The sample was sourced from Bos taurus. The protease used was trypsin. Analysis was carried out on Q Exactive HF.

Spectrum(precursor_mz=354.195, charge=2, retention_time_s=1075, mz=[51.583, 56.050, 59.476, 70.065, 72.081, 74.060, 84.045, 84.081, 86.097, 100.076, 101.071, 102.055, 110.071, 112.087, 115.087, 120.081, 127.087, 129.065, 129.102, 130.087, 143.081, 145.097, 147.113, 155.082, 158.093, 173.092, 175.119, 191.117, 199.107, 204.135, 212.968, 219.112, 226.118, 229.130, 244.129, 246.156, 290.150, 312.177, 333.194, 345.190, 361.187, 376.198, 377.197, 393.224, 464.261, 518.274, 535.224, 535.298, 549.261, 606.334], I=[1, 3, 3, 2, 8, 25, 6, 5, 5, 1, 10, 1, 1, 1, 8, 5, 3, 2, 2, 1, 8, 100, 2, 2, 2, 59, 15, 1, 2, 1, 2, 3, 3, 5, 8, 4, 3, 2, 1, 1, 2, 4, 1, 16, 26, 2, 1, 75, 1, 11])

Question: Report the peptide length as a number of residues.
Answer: Its length is 7 residues.

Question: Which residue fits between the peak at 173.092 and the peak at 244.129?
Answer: For a gap of 71.037, the match is alanine (A), with residue mass 71.037.

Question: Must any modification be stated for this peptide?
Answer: No, there is none to report.

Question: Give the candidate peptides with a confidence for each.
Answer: TAAAFAR
ID confidence: confident, 99%
Could also be: none

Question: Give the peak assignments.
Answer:
ion	m/z
y1	175.12
y2	246.16
y3	393.22
y4	464.26
y5	535.30
y6	606.33
b2	173.09
b3	244.13
y1-NH3	158.09
y2-NH3	229.13
y3-NH3	376.20
y5-NH3	518.27
b2-H2O	155.08
b3-H2O	226.12
a1	74.06
a2	145.10
p-H2O++	345.19
int AA-CO	115.09
int AA	143.08
int AF-CO	191.12
int AF	219.11
int AAF	290.15
int AAAF	361.19
immonium R-NH3	112.09
immonium F	120.08

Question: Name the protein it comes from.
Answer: Coatomer subunit alpha (COPA, Q27954), residues 1120 to 1126.

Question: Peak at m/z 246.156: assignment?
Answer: The identity of the m/z 246.156 peak is y2: the last 2 residues (AR), charge 1+.